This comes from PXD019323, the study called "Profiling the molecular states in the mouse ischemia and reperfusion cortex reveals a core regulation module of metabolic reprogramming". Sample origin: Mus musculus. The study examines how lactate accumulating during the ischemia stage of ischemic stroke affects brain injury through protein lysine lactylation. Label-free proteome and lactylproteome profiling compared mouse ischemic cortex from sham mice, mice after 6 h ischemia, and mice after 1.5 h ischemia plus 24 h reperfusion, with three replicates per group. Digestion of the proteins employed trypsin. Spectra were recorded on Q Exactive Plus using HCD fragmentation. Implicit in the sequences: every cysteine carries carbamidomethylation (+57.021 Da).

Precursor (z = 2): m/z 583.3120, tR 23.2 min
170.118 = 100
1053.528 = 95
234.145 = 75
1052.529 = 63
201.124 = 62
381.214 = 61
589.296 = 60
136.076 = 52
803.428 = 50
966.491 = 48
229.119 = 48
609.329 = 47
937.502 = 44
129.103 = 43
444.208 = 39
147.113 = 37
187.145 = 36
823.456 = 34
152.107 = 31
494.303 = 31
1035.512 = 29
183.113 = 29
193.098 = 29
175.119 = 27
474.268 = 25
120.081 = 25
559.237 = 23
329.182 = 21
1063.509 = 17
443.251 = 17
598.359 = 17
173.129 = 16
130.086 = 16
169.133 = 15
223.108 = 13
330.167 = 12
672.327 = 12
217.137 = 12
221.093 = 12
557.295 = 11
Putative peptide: LDNK[+86.0368]DLFSK - high, 90%
Formula: C52H84N12O18; Monoisotopic mass: 1164.6027 Da; Precursor mass error: +5.8 ppm; Matched intensity: 50%; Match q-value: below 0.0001; Protein's organism: Mus musculus; Measured neutral mass: 1164.609 Da
Ion assignments:
170.118 = 100 unassigned
1053.528 = 95 unassigned
234.145 = 75 y2
1052.529 = 63 y8
201.124 = 62 a2
381.214 = 61 y3
589.296 = 60 unassigned
136.076 = 52 unassigned
803.428 = 50 unassigned
966.491 = 48 unassigned
229.119 = 48 b2
609.329 = 47 y5
937.502 = 44 y7
129.103 = 43 y1-H2O
444.208 = 39 int. DNK[+86.0368]
147.113 = 37 y1
187.145 = 36 unassigned
823.456 = 34 y6
152.107 = 31 unassigned
494.303 = 31 y4
1035.512 = 29 unassigned
183.113 = 29 unassigned
193.098 = 29 unassigned
175.119 = 27 unassigned
474.268 = 25 unassigned
120.081 = 25 immonium F
559.237 = 23 int. DNK[+86.0368]D
329.182 = 21 int. NK[+86.0368]
1063.509 = 17 unassigned
443.251 = 17 int. K[+86.0368]DL
598.359 = 17 unassigned
173.129 = 16 unassigned
130.086 = 16 y1-NH3
169.133 = 15 unassigned
223.108 = 13 unassigned
330.167 = 12 int. K[+86.0368]D
672.327 = 12 b5
217.137 = 12 unassigned
221.093 = 12 unassigned
557.295 = 11 b4